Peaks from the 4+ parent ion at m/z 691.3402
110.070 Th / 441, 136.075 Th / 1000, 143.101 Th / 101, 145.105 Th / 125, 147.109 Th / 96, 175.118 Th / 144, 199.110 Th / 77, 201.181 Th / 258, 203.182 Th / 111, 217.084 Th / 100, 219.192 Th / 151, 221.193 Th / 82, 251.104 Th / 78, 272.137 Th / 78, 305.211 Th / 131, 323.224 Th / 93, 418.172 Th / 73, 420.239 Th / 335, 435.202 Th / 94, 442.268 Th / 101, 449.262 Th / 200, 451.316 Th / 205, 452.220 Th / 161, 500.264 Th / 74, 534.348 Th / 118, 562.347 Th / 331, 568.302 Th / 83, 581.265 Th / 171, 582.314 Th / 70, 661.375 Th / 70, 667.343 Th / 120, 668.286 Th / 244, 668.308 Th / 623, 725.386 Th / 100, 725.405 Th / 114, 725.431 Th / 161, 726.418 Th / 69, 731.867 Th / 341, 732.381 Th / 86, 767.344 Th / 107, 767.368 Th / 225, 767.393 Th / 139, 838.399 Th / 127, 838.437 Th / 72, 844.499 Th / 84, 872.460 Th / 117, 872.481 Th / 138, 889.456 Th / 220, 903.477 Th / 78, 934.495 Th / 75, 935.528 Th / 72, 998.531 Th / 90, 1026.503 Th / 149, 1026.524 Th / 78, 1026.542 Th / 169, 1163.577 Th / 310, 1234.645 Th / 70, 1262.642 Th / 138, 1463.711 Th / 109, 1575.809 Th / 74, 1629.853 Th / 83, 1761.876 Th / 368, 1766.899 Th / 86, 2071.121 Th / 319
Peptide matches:
  [+304.2054]-DLQNNHHVAEIADYAVSEYNR [firm]
Mods: an iTRAQ 8-plex tag on the N-terminus | Formula: C112[13C]7H180N35[15N]O40 | Calculated mass: 2761.3363 Da | Error: -1.7 ppm | Matched intensity: 51% | Protein's organism: Arachis hypogaea | Neutral mass: 2761.332 Da | Residues the ladder does not order: L2-Q3, A12-D13, Y19-N20
Fragment matches: 110.070 (imm H) | 136.075 (imm Y) | 175.118 (y1) | 272.137 (y2-17) | 305.211 (intact tag) | 420.239 (b1) | 435.202 (y3-17) | 452.220 (y3) | 581.265 (y4) | 661.375 (b3) | 667.343 (b9^2) | 668.308 (y5) | 731.867 (b10^2) | 767.368 (y6) | 838.399 (y7) | 889.456 (b5) | 998.531 (a6) | 1026.524 (b6) | 1163.577 (b7) | 1234.645 (a8) | 1262.642 (b8) | 1575.809 (b11) | 1761.876 (b13)

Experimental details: Source organism: Arachis hypogaea. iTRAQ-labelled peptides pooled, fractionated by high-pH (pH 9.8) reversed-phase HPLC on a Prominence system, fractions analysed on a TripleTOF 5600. Experimental condition: run type: fraction series; material: shell; extract: high-pH reversed-phase peptide fraction; itraq channels: mixed treatment conditions. The peptides result from digestion with trypsin. Instrument = TripleTOF 5600.